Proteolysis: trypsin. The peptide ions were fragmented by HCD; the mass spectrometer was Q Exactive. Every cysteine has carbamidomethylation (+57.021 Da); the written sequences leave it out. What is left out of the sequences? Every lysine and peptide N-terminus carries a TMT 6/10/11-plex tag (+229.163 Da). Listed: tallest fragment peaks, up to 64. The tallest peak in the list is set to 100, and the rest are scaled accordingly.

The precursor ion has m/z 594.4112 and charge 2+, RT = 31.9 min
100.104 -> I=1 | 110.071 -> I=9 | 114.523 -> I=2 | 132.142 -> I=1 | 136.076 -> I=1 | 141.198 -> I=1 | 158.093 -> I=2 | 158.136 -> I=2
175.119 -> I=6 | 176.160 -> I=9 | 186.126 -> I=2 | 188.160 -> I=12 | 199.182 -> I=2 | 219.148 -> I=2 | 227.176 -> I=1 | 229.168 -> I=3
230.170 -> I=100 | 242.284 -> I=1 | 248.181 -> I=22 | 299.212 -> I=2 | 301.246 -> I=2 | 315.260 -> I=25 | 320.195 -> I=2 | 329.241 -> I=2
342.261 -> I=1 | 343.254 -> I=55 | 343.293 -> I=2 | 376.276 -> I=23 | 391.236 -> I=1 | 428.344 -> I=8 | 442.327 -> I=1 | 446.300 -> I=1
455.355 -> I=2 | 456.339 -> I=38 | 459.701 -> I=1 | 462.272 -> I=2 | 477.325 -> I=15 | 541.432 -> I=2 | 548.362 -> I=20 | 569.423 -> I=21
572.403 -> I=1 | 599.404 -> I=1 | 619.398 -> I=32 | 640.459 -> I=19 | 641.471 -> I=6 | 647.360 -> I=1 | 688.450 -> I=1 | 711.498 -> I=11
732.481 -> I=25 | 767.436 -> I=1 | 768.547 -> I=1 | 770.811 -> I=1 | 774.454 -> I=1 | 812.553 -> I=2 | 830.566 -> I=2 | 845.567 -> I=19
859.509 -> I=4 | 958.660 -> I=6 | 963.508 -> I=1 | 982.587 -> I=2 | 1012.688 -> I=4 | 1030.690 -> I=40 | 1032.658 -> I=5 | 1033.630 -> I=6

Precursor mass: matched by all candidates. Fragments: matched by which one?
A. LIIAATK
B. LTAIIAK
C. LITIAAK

Final answer: A, LIIAATK. b and y ion matches: 12 for A, 4 for B and 6 for C.

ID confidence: near certain, 99%
Fragment matches: 199.18 = internal-II-CO, 227.18 = internal-II, 230.17 = whole tag, 315.26 = a1, 343.25 = b1, 376.28 = y1, 428.34 = a2, 456.34 = b2, 477.33 = y2, 541.43 = a3, 548.36 = y3, 569.42 = b3, 619.40 = y4, 640.46 = b4, 711.50 = b5, 732.48 = y5, 812.55 = b6, 845.57 = y6